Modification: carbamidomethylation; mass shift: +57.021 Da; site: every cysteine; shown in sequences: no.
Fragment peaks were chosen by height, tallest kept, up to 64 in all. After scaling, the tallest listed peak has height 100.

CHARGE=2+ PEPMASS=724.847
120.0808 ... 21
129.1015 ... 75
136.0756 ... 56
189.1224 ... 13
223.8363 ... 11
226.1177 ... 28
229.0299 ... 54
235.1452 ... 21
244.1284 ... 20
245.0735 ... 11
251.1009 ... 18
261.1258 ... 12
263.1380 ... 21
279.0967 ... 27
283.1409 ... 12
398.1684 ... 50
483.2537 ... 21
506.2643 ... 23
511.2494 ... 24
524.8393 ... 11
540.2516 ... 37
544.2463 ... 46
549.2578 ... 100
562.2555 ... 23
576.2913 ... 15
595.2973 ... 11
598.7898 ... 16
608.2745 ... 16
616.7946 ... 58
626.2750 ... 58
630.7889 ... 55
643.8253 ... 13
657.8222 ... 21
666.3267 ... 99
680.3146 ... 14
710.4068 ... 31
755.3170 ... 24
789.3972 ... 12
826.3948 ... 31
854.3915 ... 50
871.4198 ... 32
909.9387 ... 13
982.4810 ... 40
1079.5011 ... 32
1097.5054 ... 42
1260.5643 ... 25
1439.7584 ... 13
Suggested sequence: KN(-17.03)GDLDEVKDYVA [fair, 70%] / another sequence or form [speculative, 30%]
Neutral mass: 1447.679 Da
Fragment ions: b10++ (549.26), b6 (626.28), imm. Y (136.08), b11++ (630.79), b8 (854.39), b4 (398.17), b10 (1097.51), b9 (982.48), b10-H2O++ (540.25), b10-H2O (1079.50), a8 (826.39), b2 (226.12), int. DY (279.10), b11 (1260.56), b5 (511.25), b7 (755.32), a5 (483.25), int. YV-CO (235.15), int. YV (263.14), int. KD (244.13), int. DY-CO (251.10), y2 (189.12), b3 (283.14), int. DE (245.07)

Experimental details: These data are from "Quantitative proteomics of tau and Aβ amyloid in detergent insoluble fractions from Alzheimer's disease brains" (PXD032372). The sample material stems from Homo sapiens. Sample details: material: frontal cortex; clinical group: Alzheimer's disease. Peptides were generated by digestion with Lys-N. The instrument was Orbitrap Eclipse, and the fragmentation method was HCD.